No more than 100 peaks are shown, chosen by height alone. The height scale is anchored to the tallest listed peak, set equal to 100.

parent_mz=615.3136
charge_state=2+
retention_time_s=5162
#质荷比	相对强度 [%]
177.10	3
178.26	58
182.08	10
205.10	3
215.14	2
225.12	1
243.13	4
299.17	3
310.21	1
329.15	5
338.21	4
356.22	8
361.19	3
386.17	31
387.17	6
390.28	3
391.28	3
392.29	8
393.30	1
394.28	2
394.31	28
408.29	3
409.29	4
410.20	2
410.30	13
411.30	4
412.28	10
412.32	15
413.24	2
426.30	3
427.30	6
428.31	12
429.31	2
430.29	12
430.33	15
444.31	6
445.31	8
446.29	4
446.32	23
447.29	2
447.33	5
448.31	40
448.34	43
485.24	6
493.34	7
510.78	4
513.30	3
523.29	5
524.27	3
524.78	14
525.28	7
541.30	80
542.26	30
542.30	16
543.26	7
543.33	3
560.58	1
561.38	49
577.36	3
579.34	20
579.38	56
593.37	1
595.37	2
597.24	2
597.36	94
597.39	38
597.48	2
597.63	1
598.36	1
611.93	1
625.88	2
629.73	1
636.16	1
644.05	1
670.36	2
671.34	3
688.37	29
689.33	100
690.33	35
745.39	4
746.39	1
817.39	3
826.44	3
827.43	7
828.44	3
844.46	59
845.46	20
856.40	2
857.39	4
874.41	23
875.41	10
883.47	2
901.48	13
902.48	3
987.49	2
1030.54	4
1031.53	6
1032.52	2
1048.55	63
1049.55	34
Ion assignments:
182.08 y1+
329.15 y2+
386.17 y3+
485.24 y4+
542.26 y5+
689.33 y6+
817.39 y7+
874.41 y8+
987.49 y9+
243.13 b2+
356.22 b3+
413.24 b4+
541.30 b5+
688.37 b6+
745.39 b7+
844.46 b8+
901.48 b9+
1048.55 b10+
857.39 y8-NH3+
225.12 b2-H2O+
338.21 b3-H2O+
523.29 b5-H2O+
524.27 b5-NH3+
670.36 b6-H2O+
671.34 b6-NH3+
826.44 b8-H2O+
827.43 b8-NH3+
883.47 b9-H2O+
1030.54 b10-H2O+
1031.53 b10-NH3+
215.14 a2+
513.30 a5+
177.10 internal-FG-CO
205.10 internal-FG
299.17 internal-IGQ
361.19 internal-FGVG
387.17 y3+ isotope
542.30 b5+ isotope
543.26 y5+ isotope
690.33 y6+ isotope
746.39 b7+ isotope
828.44 b8-NH3+ isotope
845.46 b8+ isotope
875.41 y8+ isotope
902.48 b9+ isotope
1049.55 b10+ isotope
Proposed sequence: ELIGQFGVGFY
ID confidence: near certain, 99%
Could also be: none close
PTMs: none | Elemental formula: C60H84N12O16 | Bonds covered: 9 of 10 | Protein: Endoplasmin (HSP90B1, P14625) | Protein positions: 190-200 | Organism: Homo sapiens | Stretches of unproven order: E1-L2

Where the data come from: Taxonomy: Homo sapiens. Recorded for this sample: material: brain tumor tissue; clinical group: medulloblastoma; extract: HLA class I immunoprecipitation (W6/32). Keep in mind that nobody digested this sample with a protease before measuring it. Fragmentation was carried out by CID, with Orbitrap Fusion Lumos as the instrument.